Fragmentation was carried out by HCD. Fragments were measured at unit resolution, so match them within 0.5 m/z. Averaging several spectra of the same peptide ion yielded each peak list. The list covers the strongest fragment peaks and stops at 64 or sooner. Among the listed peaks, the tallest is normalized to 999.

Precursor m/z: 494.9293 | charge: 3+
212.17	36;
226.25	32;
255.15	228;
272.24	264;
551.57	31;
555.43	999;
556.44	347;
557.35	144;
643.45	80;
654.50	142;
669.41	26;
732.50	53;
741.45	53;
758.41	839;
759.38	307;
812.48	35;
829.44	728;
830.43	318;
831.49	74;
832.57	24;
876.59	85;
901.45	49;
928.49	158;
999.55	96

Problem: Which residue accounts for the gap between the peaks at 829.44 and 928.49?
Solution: The gap comes to 99.05. The residue that fits is valine (V), residue mass 99.07.

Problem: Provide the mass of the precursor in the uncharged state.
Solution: The expression (m/z − 1.00728) × 3 evaluates to 1481.766 Da.

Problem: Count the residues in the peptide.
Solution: 13 residues long.

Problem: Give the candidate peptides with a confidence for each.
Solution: RPEMEDAVAIVPR 99%

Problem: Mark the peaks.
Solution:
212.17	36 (?);
226.25	32 (a2);
255.15	228 (y2-NH3);
272.24	264 (y2);
551.57	31 (?);
555.43	999 (y5);
556.44	347 (y5 iso1);
557.35	144 (?);
643.45	80 (b5);
654.50	142 (y6);
669.41	26 (?);
732.50	53 (?);
741.45	53 (b6-NH3);
758.41	839 (b6);
759.38	307 (b6 iso1);
812.48	35 (b7-NH3);
829.44	728 (b7);
830.43	318 (b7 iso1);
831.49	74 (?);
832.57	24 (?);
876.59	85 (?);
901.45	49 (?);
928.49	158 (b8);
999.55	96 (b9)

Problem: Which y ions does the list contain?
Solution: y2, y5 and y6.

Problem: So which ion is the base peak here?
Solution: m/z 555.43 represents y5, namely the last 5 residues (AIVPR), charge 1+.